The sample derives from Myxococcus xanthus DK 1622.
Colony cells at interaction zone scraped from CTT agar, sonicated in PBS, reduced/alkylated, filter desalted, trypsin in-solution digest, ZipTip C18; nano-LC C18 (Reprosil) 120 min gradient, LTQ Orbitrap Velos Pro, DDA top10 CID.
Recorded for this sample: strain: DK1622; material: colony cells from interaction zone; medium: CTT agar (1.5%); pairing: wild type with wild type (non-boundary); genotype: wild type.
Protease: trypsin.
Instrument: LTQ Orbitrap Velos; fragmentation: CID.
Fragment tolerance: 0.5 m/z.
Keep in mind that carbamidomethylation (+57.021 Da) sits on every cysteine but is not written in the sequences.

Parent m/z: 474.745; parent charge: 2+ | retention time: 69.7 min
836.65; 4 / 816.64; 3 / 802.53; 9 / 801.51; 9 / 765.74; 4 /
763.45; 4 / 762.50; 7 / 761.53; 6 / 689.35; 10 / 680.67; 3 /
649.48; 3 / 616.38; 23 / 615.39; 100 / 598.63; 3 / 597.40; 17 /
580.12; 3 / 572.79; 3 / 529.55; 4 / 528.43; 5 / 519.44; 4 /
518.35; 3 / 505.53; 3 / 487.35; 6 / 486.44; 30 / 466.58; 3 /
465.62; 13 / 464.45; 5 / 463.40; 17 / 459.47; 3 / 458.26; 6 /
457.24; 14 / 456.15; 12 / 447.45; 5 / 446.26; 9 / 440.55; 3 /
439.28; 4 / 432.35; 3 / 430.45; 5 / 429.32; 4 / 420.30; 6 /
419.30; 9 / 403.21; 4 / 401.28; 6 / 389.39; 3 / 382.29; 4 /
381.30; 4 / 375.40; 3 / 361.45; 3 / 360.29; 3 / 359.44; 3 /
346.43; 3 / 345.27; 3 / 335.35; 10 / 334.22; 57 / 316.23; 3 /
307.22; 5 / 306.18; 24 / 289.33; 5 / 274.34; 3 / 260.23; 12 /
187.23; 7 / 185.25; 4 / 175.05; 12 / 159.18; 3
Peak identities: 260.23: y2 +LK, 389.39: y3 +E, 486.44: y4 +P, 615.39: y5 +E, 801.51: y6 +W, 334.22: b2 +FW, 463.40: b3 +E, 689.35: b5 +PE, 802.53: b6 +L, 597.40: y5-H2O, 316.23: b2-H2O, 446.26: b3-NH3, 306.18: a2, 465.62: prec-H2O^2+, 159.18: imm. W, 464.45: b3 M+1, 487.35: y4 M+1, 616.38: y5 M+1
Leading candidate: FWEPELK
Confidence: almost certain
Other contenders: none in contention
Modified residues: none | Molecular formula: C47H65N9O12 | Intensity explained: 62% | Source protein: WGR domain protein (MXAN_5849, Q1D037) | Protein positions: 14-20 | Protein's organism: Myxococcus xanthus | Measured neutral mass: 947.475 Da | Order taken from the database: none